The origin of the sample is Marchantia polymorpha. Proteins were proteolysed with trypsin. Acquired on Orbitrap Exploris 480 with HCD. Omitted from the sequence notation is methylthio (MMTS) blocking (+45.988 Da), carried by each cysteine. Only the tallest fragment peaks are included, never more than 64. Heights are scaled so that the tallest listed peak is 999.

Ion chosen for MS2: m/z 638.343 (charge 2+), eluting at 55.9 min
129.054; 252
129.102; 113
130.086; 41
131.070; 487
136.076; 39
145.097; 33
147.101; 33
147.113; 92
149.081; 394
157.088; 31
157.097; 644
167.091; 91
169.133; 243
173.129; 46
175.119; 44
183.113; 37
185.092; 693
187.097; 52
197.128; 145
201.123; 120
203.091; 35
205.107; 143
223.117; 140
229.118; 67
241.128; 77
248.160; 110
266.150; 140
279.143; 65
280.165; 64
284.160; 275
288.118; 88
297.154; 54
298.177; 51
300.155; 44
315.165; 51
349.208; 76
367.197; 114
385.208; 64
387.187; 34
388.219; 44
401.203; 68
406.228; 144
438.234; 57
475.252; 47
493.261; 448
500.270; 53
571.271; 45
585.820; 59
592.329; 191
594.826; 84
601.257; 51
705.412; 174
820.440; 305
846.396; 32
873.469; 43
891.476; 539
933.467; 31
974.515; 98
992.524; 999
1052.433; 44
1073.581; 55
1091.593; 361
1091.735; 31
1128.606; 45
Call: SPVTADLVSGTTK
Confidence: very strong, 99%
Modified residues: none
Calculated mass: 1274.6718 Da
Share of listed intensity explained: 75%
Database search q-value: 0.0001
Observed mass: 1274.671 Da
Fragment assignments:
129.054; 252 = n/a
129.102; 113 = y1-H2O
130.086; 41 = y1-NH3
131.070; 487 = n/a
136.076; 39 = n/a
145.097; 33 = n/a
147.101; 33 = n/a
147.113; 92 = y1
149.081; 394 = n/a
157.088; 31 = n/a
157.097; 644 = a2
167.091; 91 = n/a
169.133; 243 = internal-PV-CO
173.129; 46 = internal-VT-CO
175.119; 44 = n/a
183.113; 37 = internal-VT-H2O
185.092; 693 = b2
187.097; 52 = n/a
197.128; 145 = internal-PV
201.123; 120 = internal-VT
203.091; 35 = n/a
205.107; 143 = n/a
223.117; 140 = n/a
229.118; 67 = internal-DL
241.128; 77 = n/a
248.160; 110 = y2
266.150; 140 = b3-H2O
279.143; 65 = n/a
280.165; 64 = internal-PVT-H2O
284.160; 275 = b3
288.118; 88 = internal-TAD
297.154; 54 = n/a
298.177; 51 = internal-PVT
300.155; 44 = internal-ADL
315.165; 51 = n/a
349.208; 76 = y3
367.197; 114 = b4-H2O
385.208; 64 = b4
387.187; 34 = internal-VTAD
388.219; 44 = y4-H2O
401.203; 68 = internal-TADL
406.228; 144 = y4
438.234; 57 = b5-H2O
475.252; 47 = y5-H2O
493.261; 448 = y5
500.270; 53 = n/a
571.271; 45 = b6
585.820; 59 = y12-H2O^2
592.329; 191 = y6
594.826; 84 = y12^2
601.257; 51 = n/a
705.412; 174 = y7
820.440; 305 = y8
846.396; 32 = n/a
873.469; 43 = y9-H2O
891.476; 539 = y9
933.467; 31 = n/a
974.515; 98 = y10-H2O
992.524; 999 = y10
1052.433; 44 = n/a
1073.581; 55 = y11-H2O
1091.593; 361 = y11
1091.735; 31 = n/a
1128.606; 45 = n/a